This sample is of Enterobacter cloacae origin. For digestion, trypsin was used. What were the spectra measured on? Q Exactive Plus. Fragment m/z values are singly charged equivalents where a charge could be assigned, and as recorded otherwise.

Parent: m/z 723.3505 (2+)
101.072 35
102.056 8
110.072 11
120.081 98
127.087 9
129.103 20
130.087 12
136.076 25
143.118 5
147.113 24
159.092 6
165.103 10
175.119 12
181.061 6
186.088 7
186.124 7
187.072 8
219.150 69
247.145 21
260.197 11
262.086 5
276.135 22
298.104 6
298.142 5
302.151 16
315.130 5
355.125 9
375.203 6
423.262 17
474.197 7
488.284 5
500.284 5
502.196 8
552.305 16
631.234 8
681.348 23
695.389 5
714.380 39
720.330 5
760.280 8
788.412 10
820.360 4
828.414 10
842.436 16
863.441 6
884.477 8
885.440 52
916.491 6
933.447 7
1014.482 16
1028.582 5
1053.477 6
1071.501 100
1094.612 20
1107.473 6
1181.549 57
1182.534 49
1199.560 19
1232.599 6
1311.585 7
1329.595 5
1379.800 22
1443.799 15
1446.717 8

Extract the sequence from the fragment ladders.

The precursor appears at m/z 723.3505 with charge 2+; its neutral mass is 1444.686 Da.

y series from the C-terminal end, starting value H2O + H+ (19.018):
y1 147.113: +128.095 = K
y2 260.197: +113.084 = L/I
y3 423.262: +163.065 = Y
y4 552.305: +129.043 = E
y5 681.348: +129.043 = E
y6 828.414: +147.066 = F
y7 885.440: +57.026 = G
y8 1014.482: +129.042 = E
y9 1071.501: +57.019 = G
y10 1199.560: +128.059 = Q
Whole peptide (MH+) minus the last y ion: 246.13 = possibly F + V

b series from the N-terminal end, starting value H+ (1.007):
b2 247.145: +246.138 = possibly F + V
b3 375.203: +128.058 = Q

Reading, N- to C-terminus: [gap 246.138]QGEGFEEYLK (unresolved stretches are given as masses). I and L are not distinguished.

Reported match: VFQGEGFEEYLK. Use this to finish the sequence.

246.138: VF, 246.137 by calculation
Whole peptide: calculated 1444.687 Da, measured 1444.686.

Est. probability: 99%
Identified fragments:
1071.501  y9
120.081  imm. F
219.150  a2
1181.549  y10-H2O
885.440  y7
1182.534  y10-NH3
101.072  imm. Q
136.076  imm. Y
147.113  y1
681.348  y5
276.135  int FQ
247.145  b2
129.103  y1-H2O
1199.560  y10
423.262  y3
552.305  y4
1014.482  y8
130.087  y1-NH3
260.197  y2
828.414  y6
102.056  imm. E
187.072  int GE
186.088  int QG
375.203  b3
1329.595  y11-NH3
315.130  int QGE